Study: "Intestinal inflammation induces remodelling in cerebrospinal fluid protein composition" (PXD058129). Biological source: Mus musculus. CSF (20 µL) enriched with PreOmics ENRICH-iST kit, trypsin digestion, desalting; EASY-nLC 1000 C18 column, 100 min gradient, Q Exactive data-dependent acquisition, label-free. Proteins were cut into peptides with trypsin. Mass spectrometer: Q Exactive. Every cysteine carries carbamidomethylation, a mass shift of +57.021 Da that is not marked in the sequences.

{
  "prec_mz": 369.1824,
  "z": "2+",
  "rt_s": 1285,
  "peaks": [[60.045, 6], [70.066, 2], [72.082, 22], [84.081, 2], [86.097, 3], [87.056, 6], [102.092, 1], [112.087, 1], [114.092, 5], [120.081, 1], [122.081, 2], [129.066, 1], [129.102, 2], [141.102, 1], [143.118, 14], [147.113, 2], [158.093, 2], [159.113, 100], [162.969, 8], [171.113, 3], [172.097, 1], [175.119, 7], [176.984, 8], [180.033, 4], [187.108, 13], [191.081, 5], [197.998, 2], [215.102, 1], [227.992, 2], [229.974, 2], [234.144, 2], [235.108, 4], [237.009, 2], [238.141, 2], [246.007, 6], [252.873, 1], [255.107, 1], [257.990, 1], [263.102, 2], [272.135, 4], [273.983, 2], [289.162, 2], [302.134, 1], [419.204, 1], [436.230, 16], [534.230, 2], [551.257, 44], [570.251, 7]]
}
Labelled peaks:
175.119  y1
289.162  y3
436.230  y4
551.257  y5
187.108  b2
302.134  b3
158.093  y1-NH3
272.135  y3-NH3
419.204  y4-NH3
534.230  y5-NH3
159.113  a2
235.108  int DF-CO
263.102  int DF
60.045  imm(S)
72.082  imm(V)
112.087  imm(R-NH3)
120.081  imm(F)
Candidates, best first: {"VSDFGGR": 0.90}
Calculated monoisotopic mass: 736.3504 Da
Mass error: -0.2 ppm
Explained intensity: 69%
Protein match: Replication protein A 70 kDa DNA-binding subunit (Rpa1, Q8VEE4)
Protein positions: 392-398
Protein's organism: Mus musculus
Residues the ladder does not order: V1-S2